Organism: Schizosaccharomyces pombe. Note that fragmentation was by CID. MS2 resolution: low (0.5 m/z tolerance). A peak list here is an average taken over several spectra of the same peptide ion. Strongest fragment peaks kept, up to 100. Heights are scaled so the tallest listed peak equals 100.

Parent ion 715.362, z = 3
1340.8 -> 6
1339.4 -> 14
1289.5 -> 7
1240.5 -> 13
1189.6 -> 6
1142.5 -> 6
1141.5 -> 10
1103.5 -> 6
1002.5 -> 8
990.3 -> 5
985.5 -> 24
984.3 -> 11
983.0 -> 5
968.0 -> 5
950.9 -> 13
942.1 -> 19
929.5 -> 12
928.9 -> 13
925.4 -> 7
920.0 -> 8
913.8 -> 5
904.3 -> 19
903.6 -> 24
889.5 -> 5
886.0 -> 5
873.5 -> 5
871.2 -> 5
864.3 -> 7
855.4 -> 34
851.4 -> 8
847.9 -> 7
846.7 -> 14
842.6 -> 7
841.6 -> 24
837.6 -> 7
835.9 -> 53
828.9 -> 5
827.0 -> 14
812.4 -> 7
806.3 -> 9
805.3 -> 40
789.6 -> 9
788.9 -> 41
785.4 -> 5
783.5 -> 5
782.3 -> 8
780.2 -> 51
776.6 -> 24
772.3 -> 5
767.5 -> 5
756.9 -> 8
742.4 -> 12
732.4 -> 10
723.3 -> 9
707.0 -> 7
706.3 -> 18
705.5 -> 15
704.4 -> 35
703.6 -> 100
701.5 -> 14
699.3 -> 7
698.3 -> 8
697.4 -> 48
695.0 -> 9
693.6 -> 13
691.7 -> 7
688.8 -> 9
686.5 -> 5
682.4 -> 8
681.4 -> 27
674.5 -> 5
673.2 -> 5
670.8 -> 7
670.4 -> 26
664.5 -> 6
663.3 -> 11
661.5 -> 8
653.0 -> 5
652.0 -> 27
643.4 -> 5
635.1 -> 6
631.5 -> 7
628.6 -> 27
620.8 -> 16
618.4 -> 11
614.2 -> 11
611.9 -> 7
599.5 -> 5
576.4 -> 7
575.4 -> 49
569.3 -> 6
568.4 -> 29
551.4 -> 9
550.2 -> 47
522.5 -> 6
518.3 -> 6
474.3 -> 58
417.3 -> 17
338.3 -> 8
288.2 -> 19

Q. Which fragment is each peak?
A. 288.2 is y2+, 417.3 is y3+, 474.3 is y4+, 568.4 is b5+, 569.3 is b5+ isotope, 575.4 is y5+, 576.4 is y5+ isotope, 611.9 is b11-H2O++, 620.8 is b11++, 631.5 is y11++, 661.5 is b12-H2O++, 663.3 is b6-H2O+, 670.4 is b12++, 681.4 is b6+, 682.4 is b6+ isotope, 704.4 is y6+, 705.5 is y6+ isotope, 732.4 is y13++, 776.6 is b14-H2O++, 782.3 is b7+, 785.4 is b14++, 788.9 is y14++, 805.3 is y7+, 806.3 is y7+ isotope, 827.0 is b15-H2O++, 835.9 is b15++, 855.4 is b16-H2O++ or a8+, 920.0 is b17-H2O++, 928.9 is b17++, 942.1 is y17-H2O++, 950.9 is y17++, 985.5 is b18++, 1141.5 is b10+, 1142.5 is b10+ isotope, 1240.5 is b11+

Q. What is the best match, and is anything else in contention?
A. ENPNILTTEEVVTETGELR 0.99